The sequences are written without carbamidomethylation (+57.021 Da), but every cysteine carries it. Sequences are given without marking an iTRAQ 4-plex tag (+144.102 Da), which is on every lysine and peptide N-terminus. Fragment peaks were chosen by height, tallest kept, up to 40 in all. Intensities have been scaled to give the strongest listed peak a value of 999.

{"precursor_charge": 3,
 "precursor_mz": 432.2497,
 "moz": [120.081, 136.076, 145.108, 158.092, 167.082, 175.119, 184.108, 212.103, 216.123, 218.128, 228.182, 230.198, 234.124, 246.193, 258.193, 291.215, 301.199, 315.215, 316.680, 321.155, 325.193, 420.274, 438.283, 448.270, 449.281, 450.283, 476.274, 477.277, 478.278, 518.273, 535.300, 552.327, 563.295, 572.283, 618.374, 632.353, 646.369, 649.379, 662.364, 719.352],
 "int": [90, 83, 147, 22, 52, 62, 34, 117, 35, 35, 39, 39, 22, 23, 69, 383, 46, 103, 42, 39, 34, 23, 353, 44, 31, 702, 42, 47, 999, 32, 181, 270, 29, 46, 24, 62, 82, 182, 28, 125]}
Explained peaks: 291.215 (y1 +K) | 438.283 (y2 +F) | 552.327 (y3 +N) | 649.379 (y4 +P) | 325.193 (y4^2+) | 258.193 (b1 +I) | 315.215 (b2 +G) | 478.278 (b3 +Y) | 646.369 (b5 +PA) | 420.274 (y2-H2O) | 535.300 (y3-NH3) | 632.353 (y4-NH3) | 316.680 (y4-NH3^2+) | 230.198 (a1) | 450.283 (a3) | 618.374 (a5) | 184.108 (int(PN-CO)) | 212.103 (int(PN)) | 120.081 (F immonium) | 136.076 (Y immonium) | 145.108 (intact tag)
Peptide call: IGYPAPNFK
Probability: 99%
Other contenders: none
Mods: only the fixed ones | Intensity explained: 83% | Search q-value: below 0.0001 | Protein: Peroxiredoxin-1 (Prdx1, P35700) | Precursor neutral mass: 1293.727 Da | Order not shown by the fragments: P4-A5

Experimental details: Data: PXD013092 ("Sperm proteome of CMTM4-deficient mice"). The sample was taken from Mus musculus. Sample details: material: sperm; itraq mix: Cmtm4 knockout and wild type. enzyme=trypsin. Data acquired on Q Exactive.